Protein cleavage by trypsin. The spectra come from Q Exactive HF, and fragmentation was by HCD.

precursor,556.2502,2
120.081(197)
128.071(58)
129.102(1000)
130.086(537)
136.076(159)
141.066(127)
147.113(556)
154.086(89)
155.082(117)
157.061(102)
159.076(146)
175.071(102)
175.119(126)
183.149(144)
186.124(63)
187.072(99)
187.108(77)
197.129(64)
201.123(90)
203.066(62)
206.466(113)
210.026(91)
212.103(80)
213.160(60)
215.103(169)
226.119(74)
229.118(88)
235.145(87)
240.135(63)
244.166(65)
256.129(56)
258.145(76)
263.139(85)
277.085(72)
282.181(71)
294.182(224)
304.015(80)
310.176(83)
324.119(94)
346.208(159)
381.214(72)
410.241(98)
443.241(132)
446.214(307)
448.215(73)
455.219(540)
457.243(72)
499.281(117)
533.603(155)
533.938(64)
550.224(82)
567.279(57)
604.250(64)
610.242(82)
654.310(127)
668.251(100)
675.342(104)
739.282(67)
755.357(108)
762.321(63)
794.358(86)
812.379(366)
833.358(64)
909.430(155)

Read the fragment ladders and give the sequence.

The precursor sits at m/z 556.2502 with charge 2+, so the neutral mass is 1110.486 Da.

y series, reading in from the C-terminus, initial value water plus a proton (19.018):
y1 147.113: +128.095 = K
y2 310.176: +163.063 = Y
y3 381.214: +71.038 = A
y 567.279: +186.065 = a gap consistent with W, or A + D, or E + G
y 654.310: +87.031 = S
y 755.357: +101.047 = T
y 812.379: +57.022 = G
y 909.430: +97.051 = P
Remaining mass between the last y ion and MH+: 202.06 = a gap consistent with A + M, or D + S

Partial sequence: [gap 202.06]PGTS[gap 186.065]AYK.

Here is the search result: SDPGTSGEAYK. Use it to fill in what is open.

SD weighs 202.059, for the gap of 202.06.
GE weighs 186.064, for the gap of 186.065.
The peptide's calculated mass is 1110.483 Da.

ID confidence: 99%
What each peak is: 129.102 (y_1-H2O), 130.086 (y_1-NH3), 136.076 (immonium Y), 147.113 (y_1), 175.071 (a_2), 203.066 (b_2), 256.129 (int. PGT), 310.176 (y_2), 381.214 (y_3), 446.214 (y_9-H2O²⁺), 455.219 (y_9²⁺), 567.279 (y_5), 654.310 (y_6), 755.357 (y_7), 812.379 (y_8), 909.430 (y_9)